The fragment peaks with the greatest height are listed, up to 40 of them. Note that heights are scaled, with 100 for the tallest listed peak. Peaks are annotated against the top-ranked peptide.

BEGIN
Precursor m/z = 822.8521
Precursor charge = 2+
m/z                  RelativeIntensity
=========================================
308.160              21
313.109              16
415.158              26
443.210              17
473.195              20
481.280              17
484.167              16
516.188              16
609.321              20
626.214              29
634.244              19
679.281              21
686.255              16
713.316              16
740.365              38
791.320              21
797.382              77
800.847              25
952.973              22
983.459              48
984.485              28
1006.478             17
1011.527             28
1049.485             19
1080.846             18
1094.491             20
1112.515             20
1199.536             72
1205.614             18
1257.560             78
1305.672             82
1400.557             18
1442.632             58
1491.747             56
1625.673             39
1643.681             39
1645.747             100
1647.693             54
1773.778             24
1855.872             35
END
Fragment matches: 797.382: y7 | 1199.536: y10 | 1442.632: y12 | 983.459: y8 | 740.365: y6 | 609.321: y5 | 1094.491: y9-H2O
Rank 1: N[+0.9840]SWGSEWGMEGYIK
Chance of being right: 0.65
Other contenders: NSWGSEWGMEGYIK picked at isotope +1 (prob. 0.10)
The extra dalton could be deamidation or an isotope peak.

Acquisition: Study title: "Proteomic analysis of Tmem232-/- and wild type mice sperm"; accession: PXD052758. The sample was prepared from Mus musculus. Conditions of this sample: material: sperm from caudal epididymis; time: 8 weeks old; multiplexed genotypes: Tmem232 knockout and wild type. Digest: trypsin. Instrument | timsTOF Pro. Fragments with a clear isotope pattern were recalculated as singly charged ions.